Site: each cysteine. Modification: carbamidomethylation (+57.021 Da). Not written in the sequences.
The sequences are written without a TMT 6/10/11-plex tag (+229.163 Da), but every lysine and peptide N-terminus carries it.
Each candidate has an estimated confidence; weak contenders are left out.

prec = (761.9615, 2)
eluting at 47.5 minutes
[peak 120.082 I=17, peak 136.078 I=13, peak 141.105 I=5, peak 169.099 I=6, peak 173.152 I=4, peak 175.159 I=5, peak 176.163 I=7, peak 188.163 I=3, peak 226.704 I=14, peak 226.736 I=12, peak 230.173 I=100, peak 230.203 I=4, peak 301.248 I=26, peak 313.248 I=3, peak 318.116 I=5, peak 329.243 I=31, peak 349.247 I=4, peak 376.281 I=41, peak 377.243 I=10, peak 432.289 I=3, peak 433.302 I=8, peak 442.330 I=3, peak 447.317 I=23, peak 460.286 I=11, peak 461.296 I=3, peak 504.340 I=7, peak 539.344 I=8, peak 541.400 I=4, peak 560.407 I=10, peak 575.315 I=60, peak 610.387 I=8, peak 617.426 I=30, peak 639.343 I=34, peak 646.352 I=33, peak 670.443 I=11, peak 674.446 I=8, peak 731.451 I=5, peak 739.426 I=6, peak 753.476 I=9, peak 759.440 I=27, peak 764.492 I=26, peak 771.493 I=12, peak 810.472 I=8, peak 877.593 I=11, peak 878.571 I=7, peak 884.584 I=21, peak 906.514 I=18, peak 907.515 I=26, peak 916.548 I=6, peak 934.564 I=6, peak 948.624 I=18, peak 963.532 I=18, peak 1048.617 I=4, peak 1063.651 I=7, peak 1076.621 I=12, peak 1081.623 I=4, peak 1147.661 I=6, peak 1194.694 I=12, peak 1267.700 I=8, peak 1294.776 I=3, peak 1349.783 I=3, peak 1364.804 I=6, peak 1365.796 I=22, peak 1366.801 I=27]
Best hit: VMDALFGLAK
Reliability: 99%
Modifications: only the fixed ones
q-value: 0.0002
Observed mass: 1521.908 Da
Order taken from the database: none
Ion assignments:
| m/z | ion |
|---|---|
| 120.082 | immonium F |
| 230.173 | intact tag |
| 301.248 | a1 |
| 318.116 | int(MDA) |
| 329.243 | b1 |
| 376.281 | y1 |
| 432.289 | a2 |
| 447.317 | y2 |
| 460.286 | b2 |
| 461.296 | b2 M+1 |
| 560.407 | y3 |
| 575.315 | b3 |
| 617.426 | y4 |
| 646.352 | b4 |
| 731.451 | a5 |
| 759.440 | b5 |
| 764.492 | y5 |
| 877.593 | y6 |
| 906.514 | b6 |
| 948.624 | y7 |
| 963.532 | b7 |
| 1048.617 | a8 |
| 1063.651 | y8 |
| 1076.621 | b8 |
| 1147.661 | b9 |
| 1194.694 | y9 |
Probable co-eluting peptide: FFDPLGLAGK/2 at m/z 761.97, with y2 433.302, y3 504.340, b3 639.343, y5 674.446, y7 884.584

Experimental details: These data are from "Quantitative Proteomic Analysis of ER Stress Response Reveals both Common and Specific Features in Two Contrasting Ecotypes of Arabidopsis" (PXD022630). The specimen is from Arabidopsis thaliana. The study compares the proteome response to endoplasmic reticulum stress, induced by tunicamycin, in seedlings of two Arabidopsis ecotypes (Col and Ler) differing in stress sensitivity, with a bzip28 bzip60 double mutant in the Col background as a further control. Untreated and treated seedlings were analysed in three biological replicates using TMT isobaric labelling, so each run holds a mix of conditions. Experimental condition: material: whole seedlings. Cleavage enzyme: trypsin. The instrument in this experiment was Q Exactive; ions were fragmented by HCD.